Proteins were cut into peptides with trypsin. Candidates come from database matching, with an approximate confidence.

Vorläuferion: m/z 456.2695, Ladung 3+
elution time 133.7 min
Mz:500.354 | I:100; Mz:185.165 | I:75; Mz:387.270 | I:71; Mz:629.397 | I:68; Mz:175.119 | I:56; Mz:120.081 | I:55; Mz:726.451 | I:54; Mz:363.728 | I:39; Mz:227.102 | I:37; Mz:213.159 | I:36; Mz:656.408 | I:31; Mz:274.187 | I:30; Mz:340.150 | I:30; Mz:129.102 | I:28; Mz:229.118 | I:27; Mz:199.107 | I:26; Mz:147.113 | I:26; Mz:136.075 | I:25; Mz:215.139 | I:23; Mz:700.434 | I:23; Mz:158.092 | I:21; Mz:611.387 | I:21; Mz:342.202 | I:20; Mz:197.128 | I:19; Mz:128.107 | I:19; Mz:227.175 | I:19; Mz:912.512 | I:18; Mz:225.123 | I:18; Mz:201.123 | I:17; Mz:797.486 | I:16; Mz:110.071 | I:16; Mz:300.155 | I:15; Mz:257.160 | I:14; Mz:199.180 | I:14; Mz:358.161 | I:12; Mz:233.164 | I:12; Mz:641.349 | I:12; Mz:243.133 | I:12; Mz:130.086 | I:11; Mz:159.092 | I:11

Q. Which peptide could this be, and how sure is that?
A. LVELDAPEIIVR - 0.99

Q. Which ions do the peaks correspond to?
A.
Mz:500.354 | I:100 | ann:y4; Mz:185.165 | I:75 | ann:a2; Mz:387.270 | I:71 | ann:y3; Mz:629.397 | I:68 | ann:y5; Mz:175.119 | I:56 | ann:y1; Mz:120.081 | I:55 | ann:none; Mz:726.451 | I:54 | ann:y6; Mz:363.728 | I:39 | ann:y6++; Mz:227.102 | I:37 | ann:int PE; Mz:213.159 | I:36 | ann:b2; Mz:656.408 | I:31 | ann:none; Mz:274.187 | I:30 | ann:y2; Mz:340.150 | I:30 | ann:int ELD-H2O; Mz:129.102 | I:28 | ann:none; Mz:229.118 | I:27 | ann:int VE; Mz:199.107 | I:26 | ann:int PE-CO; Mz:147.113 | I:26 | ann:none; Mz:136.075 | I:25 | ann:none; Mz:215.139 | I:23 | ann:int EL-CO; Mz:700.434 | I:23 | ann:none; Mz:158.092 | I:21 | ann:y1-NH3; Mz:611.387 | I:21 | ann:y5-H2O; Mz:342.202 | I:20 | ann:b3; Mz:197.128 | I:19 | ann:none; Mz:128.107 | I:19 | ann:none; Mz:227.175 | I:19 | ann:int II; Mz:912.512 | I:18 | ann:y8; Mz:225.123 | I:18 | ann:int EL-H2O; Mz:201.123 | I:17 | ann:int VE-CO; Mz:797.486 | I:16 | ann:y7; Mz:110.071 | I:16 | ann:none; Mz:300.155 | I:15 | ann:int LDA; Mz:257.160 | I:14 | ann:y2-NH3; Mz:199.180 | I:14 | ann:int II-CO; Mz:358.161 | I:12 | ann:int ELD; Mz:233.164 | I:12 | ann:none; Mz:641.349 | I:12 | ann:b6; Mz:243.133 | I:12 | ann:int EL; Mz:130.086 | I:11 | ann:none; Mz:159.092 | I:11 | ann:none

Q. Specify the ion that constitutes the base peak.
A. The peak at m/z 500.354 is assigned to y4, which represents the last 4 residues (IIVR), charge 1+.

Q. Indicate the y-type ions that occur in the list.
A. y1, y2, y3, y4, y5, y6, y7 and y8.

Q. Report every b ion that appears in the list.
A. b2, b3 and b6.